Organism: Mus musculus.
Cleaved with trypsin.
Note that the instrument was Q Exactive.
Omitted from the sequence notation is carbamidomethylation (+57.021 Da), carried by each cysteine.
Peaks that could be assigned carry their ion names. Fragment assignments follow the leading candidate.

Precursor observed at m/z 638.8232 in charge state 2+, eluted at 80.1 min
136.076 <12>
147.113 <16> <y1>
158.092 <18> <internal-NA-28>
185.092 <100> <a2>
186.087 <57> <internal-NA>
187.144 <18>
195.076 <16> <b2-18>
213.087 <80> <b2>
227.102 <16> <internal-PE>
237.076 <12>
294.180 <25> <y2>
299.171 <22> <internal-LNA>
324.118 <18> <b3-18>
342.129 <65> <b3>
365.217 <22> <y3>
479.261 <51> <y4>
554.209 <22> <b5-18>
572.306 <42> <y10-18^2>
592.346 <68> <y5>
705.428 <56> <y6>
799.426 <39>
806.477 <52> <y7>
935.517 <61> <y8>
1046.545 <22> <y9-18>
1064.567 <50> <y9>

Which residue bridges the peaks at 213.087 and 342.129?
Taking the difference yields 129.042, in agreement with glutamate (E), residue mass 129.043.

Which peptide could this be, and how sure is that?
DPEETILNAFK [high]

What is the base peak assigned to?
Peak m/z 185.092 -> a2: the first 2 residues (DP), charge 1+, minus CO.

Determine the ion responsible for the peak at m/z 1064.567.
The peak at m/z 1064.567 is assigned to y9, which represents the last 9 residues (EETILNAFK), charge 1+.